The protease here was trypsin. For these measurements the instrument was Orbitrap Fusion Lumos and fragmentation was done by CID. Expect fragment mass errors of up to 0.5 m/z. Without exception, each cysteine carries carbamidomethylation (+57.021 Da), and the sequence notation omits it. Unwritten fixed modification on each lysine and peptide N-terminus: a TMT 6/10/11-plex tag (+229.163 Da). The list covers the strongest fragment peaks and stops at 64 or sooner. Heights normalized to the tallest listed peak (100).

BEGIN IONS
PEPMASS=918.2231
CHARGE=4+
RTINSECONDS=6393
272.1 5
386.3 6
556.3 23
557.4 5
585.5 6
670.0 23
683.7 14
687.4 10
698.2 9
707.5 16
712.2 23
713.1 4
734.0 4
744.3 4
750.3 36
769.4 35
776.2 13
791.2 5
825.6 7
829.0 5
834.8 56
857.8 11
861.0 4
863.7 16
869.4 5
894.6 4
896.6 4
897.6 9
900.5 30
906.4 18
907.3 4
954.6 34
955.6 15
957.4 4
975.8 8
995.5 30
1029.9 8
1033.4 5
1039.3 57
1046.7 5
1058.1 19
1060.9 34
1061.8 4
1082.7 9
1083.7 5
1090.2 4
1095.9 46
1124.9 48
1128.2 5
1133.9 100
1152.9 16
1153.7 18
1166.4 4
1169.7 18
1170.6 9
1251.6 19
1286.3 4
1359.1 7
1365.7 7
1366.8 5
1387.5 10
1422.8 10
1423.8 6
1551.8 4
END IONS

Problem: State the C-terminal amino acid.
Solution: It is arginine (R).

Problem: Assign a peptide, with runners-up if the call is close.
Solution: GMQGPPHPHGIQGGPGSQGIQGPVSQGPLMGLNPR
Estimated probability: 99%

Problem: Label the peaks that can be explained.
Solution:
y2: 272.1
y3: 386.3
y5: 556.3
y6: 687.4
y8: 897.6
y9: 954.6
y10: 1082.7
y11: 1169.7
y13: 1365.7
y13²⁺: 683.7
y14: 1422.8
y14²⁺: 712.2
y15²⁺: 776.2
y17²⁺: 861.0
b12²⁺: 734.0
b14²⁺: 791.2
b18²⁺: 975.8
b20²⁺: 1060.9
b20³⁺: 707.5
b21²⁺: 1124.9
b21³⁺: 750.3
b22²⁺: 1152.9
b22³⁺: 769.4
b24³⁺: 834.8
b25³⁺: 863.7
b26²⁺: 1359.1
b27²⁺: 1387.5
b30³⁺: 1039.3
b31³⁺: 1058.1
b32³⁺: 1095.9
b33³⁺: 1133.9
b11²⁺ or b19³⁺: 670.0
b26³⁺ or a7: 906.4
y5+i: 557.4
y9+i: 955.6
y10+i: 1083.7
y11+i: 1170.6
y13+i: 1366.8
y14+i: 1423.8

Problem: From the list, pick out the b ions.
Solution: b12, b14, b18, b20, b21, b22, b24, b25, b26, b27, b30, b31, b32 and b33.

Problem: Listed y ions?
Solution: y2, y3, y5, y6, y8, y9, y10, y11, y13, y14, y15 and y17.

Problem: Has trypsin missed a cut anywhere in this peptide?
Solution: Count: 0.

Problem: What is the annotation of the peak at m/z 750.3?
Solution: The peak at m/z 750.3 belongs to b21³⁺, i.e. the first 21 residues (GMQGPPHPHGIQGGPGSQGIQ), charge 3+.